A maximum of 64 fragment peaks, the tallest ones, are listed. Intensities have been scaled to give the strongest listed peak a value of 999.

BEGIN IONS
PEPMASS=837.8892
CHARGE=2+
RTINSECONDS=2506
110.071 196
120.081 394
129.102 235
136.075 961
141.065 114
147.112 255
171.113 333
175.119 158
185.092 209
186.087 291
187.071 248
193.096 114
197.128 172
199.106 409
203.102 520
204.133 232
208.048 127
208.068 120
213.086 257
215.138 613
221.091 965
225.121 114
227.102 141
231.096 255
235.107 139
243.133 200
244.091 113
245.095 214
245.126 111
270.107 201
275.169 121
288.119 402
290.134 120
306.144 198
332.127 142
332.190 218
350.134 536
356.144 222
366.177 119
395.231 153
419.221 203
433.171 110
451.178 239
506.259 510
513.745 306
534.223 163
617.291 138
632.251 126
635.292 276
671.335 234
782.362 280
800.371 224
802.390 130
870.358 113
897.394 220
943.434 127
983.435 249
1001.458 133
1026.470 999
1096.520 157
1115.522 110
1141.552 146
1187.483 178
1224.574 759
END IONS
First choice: YGETPTPEEFETFK 90%
Molecular formula: C77H107N15O27 | Theoretical neutral mass: 1673.7461 Da | Explained intensity: 63% | Neutral mass: 1673.764 Da | Specificity: one end was not made by the enzyme | Residues whose order the peaks leave open: Y1-G2, P5-T6, P7-E8, F10-E11, T12-F13
Assigned peaks: 147.112 y1+, 395.231 y3+, 671.335 y5+, 800.371 y6+, 1026.470 y8+, 513.745 y8++, 1224.574 y10+, 221.091 b2+, 350.134 b3+, 451.178 b4+, 129.102 y1-H2O+, 506.259 y4-H2O+, 782.362 y6-H2O+, 332.127 b3-H2O+, 433.171 b4-H2O+, 193.096 a2+, 171.113 int(TP-CO), 187.071 int(GE), 199.106 int(TP), 203.102 int(ET-CO), 213.086 int(ET-H2O), 227.102 int(PE), 231.096 int(ET), 270.107 int(GET-H2O), 288.119 int(GET), 356.144 int(PEE), 632.251 int(PEEFE), 120.081 imm F, 136.075 imm Y

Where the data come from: Cleavage enzyme: trypsin. Acquired on Q Exactive with HCD.